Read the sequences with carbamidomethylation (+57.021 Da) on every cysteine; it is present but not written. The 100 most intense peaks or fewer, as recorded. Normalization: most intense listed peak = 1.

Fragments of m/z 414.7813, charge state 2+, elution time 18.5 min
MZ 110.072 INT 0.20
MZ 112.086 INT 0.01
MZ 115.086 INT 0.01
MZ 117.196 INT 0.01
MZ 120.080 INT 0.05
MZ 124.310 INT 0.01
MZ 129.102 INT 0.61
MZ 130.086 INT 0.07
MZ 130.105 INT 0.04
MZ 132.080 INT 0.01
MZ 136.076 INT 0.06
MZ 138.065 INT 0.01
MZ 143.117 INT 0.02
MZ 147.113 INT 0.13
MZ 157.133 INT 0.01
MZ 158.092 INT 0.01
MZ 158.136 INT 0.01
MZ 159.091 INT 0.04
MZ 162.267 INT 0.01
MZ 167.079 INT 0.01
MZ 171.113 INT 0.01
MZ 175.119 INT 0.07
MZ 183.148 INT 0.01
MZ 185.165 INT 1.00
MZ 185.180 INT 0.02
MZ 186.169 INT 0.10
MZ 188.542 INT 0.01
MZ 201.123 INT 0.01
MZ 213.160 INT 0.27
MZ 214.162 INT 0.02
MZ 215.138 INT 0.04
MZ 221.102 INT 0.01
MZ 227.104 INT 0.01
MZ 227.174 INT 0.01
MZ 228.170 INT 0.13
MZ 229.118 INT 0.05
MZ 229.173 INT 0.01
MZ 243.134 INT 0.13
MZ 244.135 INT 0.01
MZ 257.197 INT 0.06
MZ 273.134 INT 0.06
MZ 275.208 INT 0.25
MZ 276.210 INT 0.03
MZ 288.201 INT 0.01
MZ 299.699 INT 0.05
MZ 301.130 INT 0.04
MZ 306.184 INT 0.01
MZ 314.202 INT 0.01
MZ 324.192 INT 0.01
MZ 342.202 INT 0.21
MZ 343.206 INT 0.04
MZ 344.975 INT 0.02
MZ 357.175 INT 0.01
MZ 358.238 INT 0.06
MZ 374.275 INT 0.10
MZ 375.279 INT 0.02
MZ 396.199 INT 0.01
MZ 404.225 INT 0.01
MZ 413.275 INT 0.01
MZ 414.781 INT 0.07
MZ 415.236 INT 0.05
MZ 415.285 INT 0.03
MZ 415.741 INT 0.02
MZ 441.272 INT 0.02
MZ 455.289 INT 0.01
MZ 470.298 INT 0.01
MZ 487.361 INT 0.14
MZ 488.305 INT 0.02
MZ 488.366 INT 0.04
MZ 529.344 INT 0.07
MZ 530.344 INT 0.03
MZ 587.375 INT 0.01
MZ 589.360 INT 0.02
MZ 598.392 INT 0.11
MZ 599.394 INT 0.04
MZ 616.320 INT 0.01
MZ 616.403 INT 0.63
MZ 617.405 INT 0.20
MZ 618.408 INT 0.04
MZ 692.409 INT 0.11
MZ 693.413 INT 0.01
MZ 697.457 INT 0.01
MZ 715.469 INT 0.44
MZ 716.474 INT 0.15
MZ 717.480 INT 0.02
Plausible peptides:
#1 VIELVKK: low, 50%
#2 IVELVKK: low, 45%
Neutral mass: 827.548 Da
Interpreted peaks (first sequence): 185.165 -> a2 | 616.403 -> y5 | 129.102 -> y1-H2O | 213.160 -> b2 | 275.208 -> y2 | 342.202 -> b3 | 617.405 -> y5 iso1 | 487.361 -> y4 | 228.170 -> int(VK) | 243.134 -> int(IE) | 147.113 -> y1 | 598.392 -> y5-H2O | 186.169 -> a2 iso1 | 374.275 -> y3 | 130.086 -> y1-NH3 | 414.781 -> p(2+) | 257.197 -> y2-H2O | 299.699 -> y5-H2O(2+) | 343.206 -> b3 iso1 | 599.394 -> y5-H2O iso1 | 215.138 -> int(IE-CO) | 130.105 -> y1-H2O iso1 | 618.408 -> y5 iso2 | 488.366 -> y4 iso1 | 415.285 -> p(2+) iso1 | 276.210 -> y2 iso1 | 214.162 -> b2 iso1 | 375.279 -> y3 iso1 | 470.298 -> int(ELVK) | 229.173 -> int(VK) iso1 | 455.289 -> b4 | 324.192 -> b3-H2O | 244.135 -> int(IE) iso1

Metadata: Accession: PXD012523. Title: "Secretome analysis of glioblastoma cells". The analysed material came from Homo sapiens. The sample: strain: LN308 glioblastoma cell line; material: conditioned medium (secretome); medium: serum-free DMEM; extract: ethanol-precipitated proteins, tryptic digest. The protease here was trypsin. Instrument: Q Exactive, HCD.